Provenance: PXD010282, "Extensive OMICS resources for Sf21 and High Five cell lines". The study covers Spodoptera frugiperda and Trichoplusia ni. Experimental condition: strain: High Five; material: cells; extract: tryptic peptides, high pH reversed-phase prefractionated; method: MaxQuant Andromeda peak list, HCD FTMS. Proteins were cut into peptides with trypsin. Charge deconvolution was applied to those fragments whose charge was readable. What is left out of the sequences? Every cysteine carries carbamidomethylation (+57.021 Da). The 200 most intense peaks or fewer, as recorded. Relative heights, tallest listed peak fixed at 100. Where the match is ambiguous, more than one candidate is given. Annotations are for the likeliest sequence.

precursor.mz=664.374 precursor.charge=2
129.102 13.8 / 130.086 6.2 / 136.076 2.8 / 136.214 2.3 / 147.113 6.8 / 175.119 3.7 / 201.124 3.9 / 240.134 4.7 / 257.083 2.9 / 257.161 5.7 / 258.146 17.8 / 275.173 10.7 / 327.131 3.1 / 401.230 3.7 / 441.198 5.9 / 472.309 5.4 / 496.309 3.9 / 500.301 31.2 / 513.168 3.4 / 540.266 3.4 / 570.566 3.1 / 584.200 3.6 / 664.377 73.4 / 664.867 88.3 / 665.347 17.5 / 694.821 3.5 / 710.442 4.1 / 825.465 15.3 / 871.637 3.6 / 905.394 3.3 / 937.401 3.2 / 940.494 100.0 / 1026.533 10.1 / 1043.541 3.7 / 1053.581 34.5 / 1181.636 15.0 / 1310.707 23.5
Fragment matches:
* 147.11 = y1 +K
* 275.17 = y2 +Q
* 401.23 = b3 +RML
* 500.30 = b4 +V
* 710.44 = b6 +PI
* 825.47 = b7 +D
* 940.49 = b8 +D
* 1053.58 = b9 +I
* 1181.64 = b10 +Q
* 129.10 = y1-H2O
* 130.09 = y1-NH3
* 257.16 = y2-H2O
* 258.15 = y2-NH3
* 472.31 = a4
* 664.38 = prec++
* 441.20 = int. PIDD
Sequence: RMLVPIDDIQK
Probability: 0.99
PTMs: none
Formula: C58H102N16O17S
Theoretical neutral mass: 1326.7330 Da
Intensity explained: 64%
Bonds covered: 7 of 10
Order taken from the database: R1-L3, P5-I6